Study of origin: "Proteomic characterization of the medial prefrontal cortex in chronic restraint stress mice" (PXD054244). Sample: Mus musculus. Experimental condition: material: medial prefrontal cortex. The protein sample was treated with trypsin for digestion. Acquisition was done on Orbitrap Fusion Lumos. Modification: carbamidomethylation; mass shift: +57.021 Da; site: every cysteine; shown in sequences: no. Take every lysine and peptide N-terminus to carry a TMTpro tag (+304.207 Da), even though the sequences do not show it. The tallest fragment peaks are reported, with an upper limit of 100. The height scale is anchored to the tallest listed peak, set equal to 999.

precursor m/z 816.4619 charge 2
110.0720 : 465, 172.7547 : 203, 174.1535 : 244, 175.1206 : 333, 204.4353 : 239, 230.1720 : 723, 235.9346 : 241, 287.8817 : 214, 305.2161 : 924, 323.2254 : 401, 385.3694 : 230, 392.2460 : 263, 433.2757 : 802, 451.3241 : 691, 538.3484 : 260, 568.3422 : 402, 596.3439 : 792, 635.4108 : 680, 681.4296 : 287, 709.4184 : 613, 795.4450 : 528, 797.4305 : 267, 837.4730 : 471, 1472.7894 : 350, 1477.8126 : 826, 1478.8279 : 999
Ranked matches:
#1 QYLQCPSK | 0.99
Theoretical neutral mass: 1630.8998 Da | Error: +5.8 ppm | Bonds covered: 7 of 7 | Protein match: SHC-transforming protein 3 (Shc3, Q61120) | Order taken from the database: none
Annotated peaks: 305.2161 -> tag ion; 433.2757 -> b1; 596.3439 -> b2; 451.3241 -> y1; 635.4108 -> y3; 709.4184 -> b3; 795.4450 -> y4; 837.4730 -> b4; 568.3422 -> a2; 681.4296 -> a3; 538.3484 -> y2